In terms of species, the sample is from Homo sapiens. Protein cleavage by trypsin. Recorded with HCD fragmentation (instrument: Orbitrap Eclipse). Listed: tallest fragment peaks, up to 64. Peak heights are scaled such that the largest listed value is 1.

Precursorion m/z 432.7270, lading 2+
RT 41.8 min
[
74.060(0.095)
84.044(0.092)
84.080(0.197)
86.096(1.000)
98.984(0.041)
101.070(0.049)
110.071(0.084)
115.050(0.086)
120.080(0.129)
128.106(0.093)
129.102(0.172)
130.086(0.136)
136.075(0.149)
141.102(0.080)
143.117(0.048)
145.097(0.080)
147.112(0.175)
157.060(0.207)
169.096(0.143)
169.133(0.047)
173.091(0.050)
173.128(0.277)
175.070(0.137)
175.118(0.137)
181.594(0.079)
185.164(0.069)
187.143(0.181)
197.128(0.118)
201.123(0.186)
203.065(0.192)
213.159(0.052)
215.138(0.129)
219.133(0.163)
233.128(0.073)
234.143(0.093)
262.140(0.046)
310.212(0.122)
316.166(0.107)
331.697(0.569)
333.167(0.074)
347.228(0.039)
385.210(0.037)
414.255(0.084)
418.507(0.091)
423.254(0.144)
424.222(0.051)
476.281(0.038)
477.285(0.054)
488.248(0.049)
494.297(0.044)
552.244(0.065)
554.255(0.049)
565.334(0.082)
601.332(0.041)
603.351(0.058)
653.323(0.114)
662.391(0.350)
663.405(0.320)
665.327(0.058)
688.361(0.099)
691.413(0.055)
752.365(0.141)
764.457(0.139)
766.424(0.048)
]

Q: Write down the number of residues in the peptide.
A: 8 residues.

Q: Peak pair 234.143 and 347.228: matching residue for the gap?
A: For a gap of 113.085, the match is leucine or isoleucine (L/I), with residue mass 113.084.

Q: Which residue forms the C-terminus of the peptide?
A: Lysine [K].

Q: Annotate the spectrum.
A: 84.080 is imm(K-NH3) | 86.096 is imm(L/I) | 120.080 is imm(F) | 129.102 is y1-H2O | 130.086 is y1-NH3 | 147.112 is y1 | 175.070 is a2 | 203.065 is b2 | 234.143 is y2 | 316.166 is int. PAF | 331.697 is y6(2+) | 347.228 is y3 | 476.281 is y4-H2O | 494.297 is y4 | 565.334 is y5 | 662.391 is y6

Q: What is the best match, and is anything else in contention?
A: {"SDPAFISK": "very strong"}

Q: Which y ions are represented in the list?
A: y1, y2, y3, y4, y5 and y6.

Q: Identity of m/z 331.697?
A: The identity of the m/z 331.697 peak is y6(2+): the last 6 residues (PAFISK), charge 2+.